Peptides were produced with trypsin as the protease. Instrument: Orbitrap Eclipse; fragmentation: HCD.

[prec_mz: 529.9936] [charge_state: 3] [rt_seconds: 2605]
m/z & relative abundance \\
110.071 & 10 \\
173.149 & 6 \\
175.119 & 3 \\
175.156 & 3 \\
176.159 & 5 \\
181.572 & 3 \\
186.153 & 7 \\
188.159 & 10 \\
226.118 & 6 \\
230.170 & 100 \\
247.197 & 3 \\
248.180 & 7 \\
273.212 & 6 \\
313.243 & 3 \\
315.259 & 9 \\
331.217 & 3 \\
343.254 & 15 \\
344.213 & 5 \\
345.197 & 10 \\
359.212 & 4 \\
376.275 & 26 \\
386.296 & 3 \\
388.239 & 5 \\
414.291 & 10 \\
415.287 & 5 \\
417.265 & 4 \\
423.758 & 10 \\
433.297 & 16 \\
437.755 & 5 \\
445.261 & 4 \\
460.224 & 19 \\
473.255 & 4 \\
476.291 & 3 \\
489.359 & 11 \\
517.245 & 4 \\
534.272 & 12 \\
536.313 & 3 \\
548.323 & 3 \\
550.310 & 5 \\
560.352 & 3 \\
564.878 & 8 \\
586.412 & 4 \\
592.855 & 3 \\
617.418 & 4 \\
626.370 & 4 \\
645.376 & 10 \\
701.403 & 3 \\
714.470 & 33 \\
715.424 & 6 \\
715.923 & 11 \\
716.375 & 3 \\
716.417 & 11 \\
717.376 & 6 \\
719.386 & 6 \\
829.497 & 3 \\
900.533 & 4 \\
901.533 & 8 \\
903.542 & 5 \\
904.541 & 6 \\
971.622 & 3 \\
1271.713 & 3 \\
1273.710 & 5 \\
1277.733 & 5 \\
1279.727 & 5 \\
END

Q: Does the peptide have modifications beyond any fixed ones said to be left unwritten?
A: Yes. Present: a TMT 6/10/11-plex tag on the N-terminus, a TMT 6/10/11-plex tag on K4 and a TMT 6/10/11-plex tag on K8.

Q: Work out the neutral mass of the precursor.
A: 1586.959 Da, from (m/z − 1.00728) × 3.

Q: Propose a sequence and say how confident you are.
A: {"[+229.1629]-DDGK[+229.1629]PQLK[+229.1629]": "confident, 99%"}

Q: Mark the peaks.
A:
y1+: 376.275
y2+: 489.359
y3+: 617.418
y4+: 714.470
y6++: 564.878
b1+: 345.197
b2+: 460.224
b3+: 517.245
b4++: 437.755
b6++: 550.310
intact tag: 230.170

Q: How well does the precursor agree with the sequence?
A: Error in ppm: -0.7 (calculated m/z 529.9940).

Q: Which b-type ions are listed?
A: b1, b2, b3, b4 and b6.